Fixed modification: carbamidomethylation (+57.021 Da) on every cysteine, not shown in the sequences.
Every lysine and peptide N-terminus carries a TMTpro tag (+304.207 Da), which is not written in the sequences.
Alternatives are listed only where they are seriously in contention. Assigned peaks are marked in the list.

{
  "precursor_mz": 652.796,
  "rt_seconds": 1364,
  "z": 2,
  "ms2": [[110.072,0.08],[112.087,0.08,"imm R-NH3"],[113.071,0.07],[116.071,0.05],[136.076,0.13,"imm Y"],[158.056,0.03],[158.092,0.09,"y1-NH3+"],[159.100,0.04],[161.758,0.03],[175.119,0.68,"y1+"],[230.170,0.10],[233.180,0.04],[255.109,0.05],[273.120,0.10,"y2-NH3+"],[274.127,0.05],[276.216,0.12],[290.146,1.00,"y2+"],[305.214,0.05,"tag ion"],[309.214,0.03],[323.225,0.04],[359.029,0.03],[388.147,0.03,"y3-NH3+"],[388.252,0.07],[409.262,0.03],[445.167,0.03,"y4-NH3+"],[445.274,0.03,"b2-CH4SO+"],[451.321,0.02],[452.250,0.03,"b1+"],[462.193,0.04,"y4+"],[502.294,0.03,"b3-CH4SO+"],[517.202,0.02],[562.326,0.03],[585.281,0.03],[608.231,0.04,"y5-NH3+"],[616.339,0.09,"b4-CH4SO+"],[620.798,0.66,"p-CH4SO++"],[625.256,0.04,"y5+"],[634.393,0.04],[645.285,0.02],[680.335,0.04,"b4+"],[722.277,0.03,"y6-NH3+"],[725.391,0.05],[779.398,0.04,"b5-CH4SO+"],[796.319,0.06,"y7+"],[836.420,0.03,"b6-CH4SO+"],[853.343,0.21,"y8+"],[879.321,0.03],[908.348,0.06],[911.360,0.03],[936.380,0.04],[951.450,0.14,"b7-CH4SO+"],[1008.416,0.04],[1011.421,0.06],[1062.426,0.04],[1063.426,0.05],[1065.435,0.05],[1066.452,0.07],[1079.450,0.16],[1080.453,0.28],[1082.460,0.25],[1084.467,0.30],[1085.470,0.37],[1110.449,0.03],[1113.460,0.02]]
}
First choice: M(ox)GGNYGDDR (99%)
Mods: oxidation on M1 | Share of listed intensity explained: 56% | Cleavages seen: 6 of 8 | Protein: RNA-binding protein FUS (FUS, P35637) | Measured neutral mass: 1303.577 Da | Cleavage: one end was not made by the enzyme | Stretches of unproven order: G3-N4, G6-D7

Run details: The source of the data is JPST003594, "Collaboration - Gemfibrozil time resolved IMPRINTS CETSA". This one is from Homo sapiens. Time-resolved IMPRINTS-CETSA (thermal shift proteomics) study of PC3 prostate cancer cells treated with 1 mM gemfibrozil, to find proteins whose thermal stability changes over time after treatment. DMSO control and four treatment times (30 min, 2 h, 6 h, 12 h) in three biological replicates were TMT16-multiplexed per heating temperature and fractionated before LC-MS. Enzyme: trypsin. Measured on Q Exactive (HCD).